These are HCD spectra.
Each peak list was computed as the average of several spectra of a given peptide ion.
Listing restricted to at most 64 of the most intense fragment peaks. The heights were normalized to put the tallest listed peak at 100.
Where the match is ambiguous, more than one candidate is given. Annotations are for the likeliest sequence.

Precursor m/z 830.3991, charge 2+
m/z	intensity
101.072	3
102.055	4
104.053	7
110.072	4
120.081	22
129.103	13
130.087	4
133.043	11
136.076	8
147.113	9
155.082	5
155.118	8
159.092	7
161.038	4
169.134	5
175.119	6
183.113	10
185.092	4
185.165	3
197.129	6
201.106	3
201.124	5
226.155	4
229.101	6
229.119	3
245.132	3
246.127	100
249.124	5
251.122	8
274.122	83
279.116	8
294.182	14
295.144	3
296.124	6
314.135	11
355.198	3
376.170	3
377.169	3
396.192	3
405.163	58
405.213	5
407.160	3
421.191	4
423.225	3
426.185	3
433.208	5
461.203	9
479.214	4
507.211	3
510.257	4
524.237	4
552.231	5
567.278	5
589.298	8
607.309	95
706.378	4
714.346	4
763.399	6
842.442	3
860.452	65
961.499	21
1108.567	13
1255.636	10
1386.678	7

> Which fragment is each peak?
147.113,y1
294.182,y2
423.225,y3
510.257,y4
607.309,y5
706.378,y6
763.399,y7
860.452,y8
961.499,y9
1108.567,y10
1255.636,y11
1386.678,y12
274.122,b2
405.163,b3
552.231,b4
129.103,y1-H2O
130.087,y1-NH3
405.213,y3-H2O
589.298,y5-H2O
842.442,y8-H2O
133.043,a1
246.127,a2
377.169,a3
524.237,a4
155.082,int PG
169.134,int VP-CO
185.092,int PS
197.129,int VP
245.132,int LM
249.124,int FT
251.122,int MF-CO
279.116,int MF
295.144,int FF
296.124,int PSE-H2O
314.135,int PSE
355.198,int TPGV
396.192,int FFT
426.185,int MFF
461.203,int PSEF
567.278,int PGVPSE
102.055,E immonium
104.053,M immonium
120.081,F immonium

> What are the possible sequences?
C[Carbamidomethyl]LMFFTPGVPSEFK (very high, 99%)

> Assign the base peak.
Identity of m/z 246.127: a2 - the first 2 residues (CL), charge 1+, minus CO.

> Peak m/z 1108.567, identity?
mz=1108.567; ion=y10; description=the last 10 residues (FTPGVPSEFK), charge 1+

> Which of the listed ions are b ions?
b2, b3 and b4.

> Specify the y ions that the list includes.
y1, y2, y3, y4, y5, y6, y7, y8, y9, y10, y11 and y12.